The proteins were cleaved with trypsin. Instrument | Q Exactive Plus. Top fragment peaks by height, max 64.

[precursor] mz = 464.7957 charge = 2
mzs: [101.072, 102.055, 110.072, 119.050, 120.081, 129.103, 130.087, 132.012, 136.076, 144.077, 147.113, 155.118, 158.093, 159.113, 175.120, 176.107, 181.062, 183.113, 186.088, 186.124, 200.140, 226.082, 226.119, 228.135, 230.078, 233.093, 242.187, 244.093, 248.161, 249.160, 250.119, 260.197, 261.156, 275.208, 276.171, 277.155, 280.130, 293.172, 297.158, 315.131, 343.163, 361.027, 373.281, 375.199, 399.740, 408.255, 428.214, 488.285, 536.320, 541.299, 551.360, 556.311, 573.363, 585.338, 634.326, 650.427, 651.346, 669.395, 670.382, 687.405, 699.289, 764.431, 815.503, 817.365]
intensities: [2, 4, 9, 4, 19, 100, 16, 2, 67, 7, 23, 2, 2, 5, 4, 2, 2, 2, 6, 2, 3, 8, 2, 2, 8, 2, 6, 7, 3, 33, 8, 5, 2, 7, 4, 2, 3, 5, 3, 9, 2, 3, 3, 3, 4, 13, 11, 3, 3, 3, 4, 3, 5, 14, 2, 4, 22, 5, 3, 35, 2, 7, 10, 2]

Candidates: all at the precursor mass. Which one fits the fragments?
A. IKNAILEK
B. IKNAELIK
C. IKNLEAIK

Option B.

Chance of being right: 99%
Assignments:
y1: 147.113
y2: 260.197
y3: 373.281
y5: 573.363
y6: 687.405
y7: 815.503
y7++: 408.255
b2: 242.187
b5: 556.311
b6: 669.395
y1-H2O: 129.103
y1-NH3: 130.087
y6-NH3: 670.382
y7-NH3++: 399.740
NAE internal: 315.131
NAEL internal: 428.214
imm. E: 102.055